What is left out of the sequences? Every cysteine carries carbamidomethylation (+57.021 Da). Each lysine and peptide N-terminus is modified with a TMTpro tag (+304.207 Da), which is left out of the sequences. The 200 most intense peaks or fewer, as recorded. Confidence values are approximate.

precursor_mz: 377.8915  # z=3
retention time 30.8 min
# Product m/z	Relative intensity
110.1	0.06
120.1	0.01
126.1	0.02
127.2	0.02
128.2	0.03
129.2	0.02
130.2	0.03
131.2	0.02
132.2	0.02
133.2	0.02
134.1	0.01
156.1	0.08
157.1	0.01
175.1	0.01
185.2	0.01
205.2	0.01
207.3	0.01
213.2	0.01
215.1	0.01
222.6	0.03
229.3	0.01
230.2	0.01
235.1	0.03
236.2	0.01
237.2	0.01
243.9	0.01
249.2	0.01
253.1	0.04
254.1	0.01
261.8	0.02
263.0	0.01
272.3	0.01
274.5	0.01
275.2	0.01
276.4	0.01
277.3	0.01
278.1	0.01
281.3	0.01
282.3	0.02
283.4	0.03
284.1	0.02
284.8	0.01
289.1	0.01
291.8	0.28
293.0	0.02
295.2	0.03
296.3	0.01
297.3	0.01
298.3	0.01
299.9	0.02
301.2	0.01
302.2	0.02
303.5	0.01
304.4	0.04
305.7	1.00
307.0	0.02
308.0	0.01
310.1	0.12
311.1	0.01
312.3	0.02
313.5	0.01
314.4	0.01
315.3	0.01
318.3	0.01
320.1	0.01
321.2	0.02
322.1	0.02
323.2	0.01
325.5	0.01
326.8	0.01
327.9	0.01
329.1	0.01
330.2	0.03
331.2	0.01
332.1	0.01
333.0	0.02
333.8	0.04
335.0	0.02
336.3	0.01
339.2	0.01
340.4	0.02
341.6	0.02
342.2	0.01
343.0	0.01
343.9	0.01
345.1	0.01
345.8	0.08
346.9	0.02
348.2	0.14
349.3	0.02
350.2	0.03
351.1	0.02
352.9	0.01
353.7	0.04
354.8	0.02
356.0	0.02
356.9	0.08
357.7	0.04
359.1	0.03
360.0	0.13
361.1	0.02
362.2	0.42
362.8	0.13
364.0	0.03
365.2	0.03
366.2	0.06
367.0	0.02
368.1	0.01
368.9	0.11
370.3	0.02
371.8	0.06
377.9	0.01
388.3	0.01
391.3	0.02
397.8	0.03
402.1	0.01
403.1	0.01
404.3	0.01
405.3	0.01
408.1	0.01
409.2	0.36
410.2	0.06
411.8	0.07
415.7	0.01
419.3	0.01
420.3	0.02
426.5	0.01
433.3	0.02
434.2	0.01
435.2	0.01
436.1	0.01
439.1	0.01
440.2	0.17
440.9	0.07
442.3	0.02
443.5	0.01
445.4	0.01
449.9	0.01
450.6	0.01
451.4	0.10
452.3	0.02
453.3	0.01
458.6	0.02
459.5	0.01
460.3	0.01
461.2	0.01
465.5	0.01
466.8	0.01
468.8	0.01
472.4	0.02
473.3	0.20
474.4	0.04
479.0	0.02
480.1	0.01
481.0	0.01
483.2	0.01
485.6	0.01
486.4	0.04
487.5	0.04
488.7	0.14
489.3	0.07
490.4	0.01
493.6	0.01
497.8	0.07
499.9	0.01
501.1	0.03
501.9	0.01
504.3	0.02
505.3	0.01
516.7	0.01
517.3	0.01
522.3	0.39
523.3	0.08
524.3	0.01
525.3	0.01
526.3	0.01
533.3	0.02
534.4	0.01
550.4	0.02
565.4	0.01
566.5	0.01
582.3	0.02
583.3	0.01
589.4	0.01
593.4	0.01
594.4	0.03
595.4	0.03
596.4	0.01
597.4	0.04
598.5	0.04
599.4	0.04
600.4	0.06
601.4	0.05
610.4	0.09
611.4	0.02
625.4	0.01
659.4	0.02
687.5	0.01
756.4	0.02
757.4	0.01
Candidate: APHLVGPH
Match probability: 99%
Elemental formula: C46[13C]7H83N13[15N]2O12
Monoisotopic mass: 1130.6521 Da
Precursor neutral mass: 1130.653 Da
Peptide ends: one end was not made by the enzyme
Order not shown by the fragments: A1-P2
Assigned peaks: 110.1 is imm(H) | 156.1 is y1 | 235.1 is y2-H2O | 253.1 is y2 | 305.7 is b3 2+ | 310.1 is y3 | 330.2 is y6 2+ | 348.2 is a1 | 362.2 is b4 2+ | 409.2 is y4 | 410.2 is y4 isotope | 411.8 is b5 2+ | 440.2 is b6 2+ | 473.3 is b2 | 474.4 is b2 isotope | 488.7 is b7 2+ | 522.3 is y5 | 523.3 is y5 isotope | 610.4 is b3 | 611.4 is b3 isotope

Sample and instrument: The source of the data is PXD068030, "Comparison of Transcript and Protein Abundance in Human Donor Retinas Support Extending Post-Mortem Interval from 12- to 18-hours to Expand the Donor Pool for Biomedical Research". The biological material was derived from Homo sapiens. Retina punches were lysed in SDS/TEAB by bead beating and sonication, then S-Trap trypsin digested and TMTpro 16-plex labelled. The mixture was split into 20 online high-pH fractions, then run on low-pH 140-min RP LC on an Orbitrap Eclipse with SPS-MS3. Conditions of this sample: material: retina (macular punch inferior to fovea); mixed in multiplex: post-mortem interval 12 h and 18 h, 7 donors; fraction: high pH fraction 22% acetonitrile. The digest was prepared with trypsin. Mass spectrometer Orbitrap Eclipse, fragmentation CID. Fragment masses are of low resolution, good to about 0.5 m/z.